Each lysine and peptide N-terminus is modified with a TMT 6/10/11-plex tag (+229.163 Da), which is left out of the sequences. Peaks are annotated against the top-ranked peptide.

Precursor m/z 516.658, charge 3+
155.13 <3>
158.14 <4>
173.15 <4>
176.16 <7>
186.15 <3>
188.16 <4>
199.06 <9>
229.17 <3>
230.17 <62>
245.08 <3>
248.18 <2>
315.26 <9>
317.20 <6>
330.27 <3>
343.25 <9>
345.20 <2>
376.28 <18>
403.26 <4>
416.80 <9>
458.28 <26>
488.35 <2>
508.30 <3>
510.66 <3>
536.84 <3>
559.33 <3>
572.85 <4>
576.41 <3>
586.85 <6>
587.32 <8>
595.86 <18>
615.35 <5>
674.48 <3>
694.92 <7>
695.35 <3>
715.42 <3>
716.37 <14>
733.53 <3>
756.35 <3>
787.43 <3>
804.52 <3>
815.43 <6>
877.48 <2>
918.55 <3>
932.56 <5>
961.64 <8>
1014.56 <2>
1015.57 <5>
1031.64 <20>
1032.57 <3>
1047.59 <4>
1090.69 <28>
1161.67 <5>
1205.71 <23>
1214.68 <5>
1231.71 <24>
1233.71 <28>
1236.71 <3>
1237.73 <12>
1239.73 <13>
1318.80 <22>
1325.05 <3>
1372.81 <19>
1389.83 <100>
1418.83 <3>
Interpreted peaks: 376.28 is y1 +K, 733.53 is y2 +K, 416.80 is y3^2+ +V, 961.64 is y4 +E, 1090.69 is y5 +E, 1205.71 is y6 +D, 343.25 is b1 +L, 458.28 is b2 +D, 587.32 is b3 +E, 716.37 is b4 +E, 815.43 is b5 +V, 586.85 is b6^2+ +K, 536.84 is y5-H2O^2+, 315.26 is a1, 559.33 is a3, 510.66 is prec-H2O^3+, 715.42 is int. EEVK, 230.17 is whole tag
Ranked matches:
1) LDEEVKK | 99%
Chemical formula: C61[13C]12H125N12[15N]3O20
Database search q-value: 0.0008
From protein: Cingulin (CGN, A7YH32)
Precursor neutral mass: 1546.952 Da
Order not fixed by the main ion series: none

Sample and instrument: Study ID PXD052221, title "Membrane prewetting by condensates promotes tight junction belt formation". The origin of the sample is Canis lupus familiaris. Sample conditions: strain: MDCK-II. The peptides come from proteins digested with trypsin. The measurements were made on Orbitrap Fusion Lumos.